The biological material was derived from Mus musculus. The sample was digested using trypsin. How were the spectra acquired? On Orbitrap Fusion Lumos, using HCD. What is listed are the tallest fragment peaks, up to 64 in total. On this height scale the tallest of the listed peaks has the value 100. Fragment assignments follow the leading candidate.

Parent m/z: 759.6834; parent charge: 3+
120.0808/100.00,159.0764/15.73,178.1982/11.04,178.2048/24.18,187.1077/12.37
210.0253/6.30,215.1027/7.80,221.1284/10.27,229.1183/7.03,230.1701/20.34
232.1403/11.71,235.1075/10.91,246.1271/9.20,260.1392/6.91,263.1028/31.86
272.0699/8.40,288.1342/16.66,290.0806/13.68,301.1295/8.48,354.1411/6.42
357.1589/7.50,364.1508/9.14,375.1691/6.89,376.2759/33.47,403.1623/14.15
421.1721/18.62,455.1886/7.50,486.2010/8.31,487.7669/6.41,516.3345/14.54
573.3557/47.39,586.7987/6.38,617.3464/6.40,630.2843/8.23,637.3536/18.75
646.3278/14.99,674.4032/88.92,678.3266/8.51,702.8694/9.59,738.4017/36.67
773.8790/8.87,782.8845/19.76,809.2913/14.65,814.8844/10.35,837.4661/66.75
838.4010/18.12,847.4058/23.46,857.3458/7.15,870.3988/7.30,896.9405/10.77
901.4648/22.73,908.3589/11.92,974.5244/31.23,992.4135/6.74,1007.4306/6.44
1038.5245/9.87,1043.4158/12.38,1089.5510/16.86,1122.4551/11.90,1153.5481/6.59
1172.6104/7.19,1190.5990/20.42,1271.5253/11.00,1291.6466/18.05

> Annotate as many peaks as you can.
120.0808 is immonium F; 674.4032 is y5-CH4SO; 837.4661 is y6-CH4SO; 573.3557 is y4-CH4SO; 738.4017 is y5; 376.2759 is y1; 974.5244 is y7-CH4SO; 901.4648 is y6; 1190.5990 is y9-CH4SO; 230.1701 is cleaved tag; 782.8845 is y12-CH4SO(2+); 637.3536 is y4; 421.1721 is b4; 1291.6466 is y10-CH4SO; 1089.5510 is y8-CH4SO; 288.1342 is b3-H2O; 159.0764 is b2; 646.3278 is y10-CH4SO(2+); 516.3345 is y3-CH4SO; 403.1623 is b4-H2O; 814.8844 is y12(2+); 1038.5245 is y7; 364.1508 is internal TFD; 678.3266 is y10(2+); 357.1589 is internal C(cam)LT-H2O; 455.1886 is internal TTDH; 870.3988 is y13-H2O(2+); 375.1691 is internal C(cam)LT; 1153.5481 is y8; 354.1411 is internal TDH

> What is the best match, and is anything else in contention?
GTFDVEC(cam)LTTDHYTGGM(ox)K(tmt)
Assignment confidence: confident
Close rivals: none found

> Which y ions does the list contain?
y1, y4, y5, y6, y7, y8, y10 and y12.

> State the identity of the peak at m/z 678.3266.
The ion at m/z 678.3266 is y10(2+), corresponding to the last 10 residues (TTDHYTGGMK), charge 2+.